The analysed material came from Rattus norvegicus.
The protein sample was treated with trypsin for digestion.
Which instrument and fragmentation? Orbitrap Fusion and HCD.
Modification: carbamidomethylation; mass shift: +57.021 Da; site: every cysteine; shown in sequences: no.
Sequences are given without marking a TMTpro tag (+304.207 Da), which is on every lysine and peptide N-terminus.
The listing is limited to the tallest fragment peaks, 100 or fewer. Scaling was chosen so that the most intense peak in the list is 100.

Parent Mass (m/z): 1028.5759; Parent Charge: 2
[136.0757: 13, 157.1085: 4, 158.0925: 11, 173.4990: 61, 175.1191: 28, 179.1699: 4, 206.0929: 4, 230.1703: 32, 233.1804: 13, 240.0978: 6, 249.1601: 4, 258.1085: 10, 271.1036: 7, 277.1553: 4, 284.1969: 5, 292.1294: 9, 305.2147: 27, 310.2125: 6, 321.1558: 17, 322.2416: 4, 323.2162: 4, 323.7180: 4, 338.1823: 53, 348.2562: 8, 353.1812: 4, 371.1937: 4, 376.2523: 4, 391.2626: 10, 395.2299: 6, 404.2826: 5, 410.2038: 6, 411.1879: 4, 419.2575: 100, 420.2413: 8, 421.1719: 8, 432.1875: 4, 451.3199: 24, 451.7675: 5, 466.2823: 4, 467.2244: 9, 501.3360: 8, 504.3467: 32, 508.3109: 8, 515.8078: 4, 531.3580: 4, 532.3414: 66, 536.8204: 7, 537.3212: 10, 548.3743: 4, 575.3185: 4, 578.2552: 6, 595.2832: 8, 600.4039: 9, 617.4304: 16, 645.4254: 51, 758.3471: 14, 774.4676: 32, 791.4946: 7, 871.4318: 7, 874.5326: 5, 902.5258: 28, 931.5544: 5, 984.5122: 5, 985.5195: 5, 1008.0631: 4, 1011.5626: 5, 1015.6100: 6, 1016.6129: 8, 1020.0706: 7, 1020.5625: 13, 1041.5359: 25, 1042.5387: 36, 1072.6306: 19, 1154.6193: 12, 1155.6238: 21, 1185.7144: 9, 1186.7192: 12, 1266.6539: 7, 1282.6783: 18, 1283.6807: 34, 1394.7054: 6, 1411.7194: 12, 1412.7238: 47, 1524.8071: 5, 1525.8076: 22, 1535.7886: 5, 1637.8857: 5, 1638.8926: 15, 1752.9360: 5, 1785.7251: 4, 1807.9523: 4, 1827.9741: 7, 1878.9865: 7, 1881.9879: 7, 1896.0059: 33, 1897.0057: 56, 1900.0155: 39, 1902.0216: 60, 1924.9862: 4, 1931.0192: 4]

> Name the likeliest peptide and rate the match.
1. NLIEQIGLLYQEYR	0.99

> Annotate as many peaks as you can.
136.0757 [imm Y], 157.1085 [y1-H2O], 158.0925 [y1-NH3], 175.1191 [y1], 240.0978 [int EQ-H2O], 249.1601 [int LY-CO], 258.1085 [int EQ], 277.1553 [int LY], 284.1969 [int IGL], 292.1294 [int YQ], 305.2147 [whole tag], 321.1558 [y2-NH3], 338.1823 [y2], 353.1812 [int IEQ-H2O], 371.1937 [int IEQ], 391.2626 [a1], 419.2575 [b1], 421.1719 [int YQE], 467.2244 [y3], 504.3467 [a2], 532.3414 [b2], 578.2552 [y4-NH3], 595.2832 [y4], 617.4304 [a3], 645.4254 [b3], 758.3471 [y5], 774.4676 [b4], 871.4318 [y6], 874.5326 [a5], 902.5258 [b5], 984.5122 [y7], 985.5195 [y7 M+1], 1015.6100 [b6], 1041.5359 [y8], 1072.6306 [b7], 1154.6193 [y9], 1185.7144 [b8], 1186.7192 [b8 M+1], 1282.6783 [y10], 1394.7054 [y11-NH3], 1411.7194 [y11], 1524.8071 [y12], 1637.8857 [y13]

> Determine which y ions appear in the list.
y1, y2, y3, y4, y5, y6, y7, y8, y9, y10, y11, y12 and y13.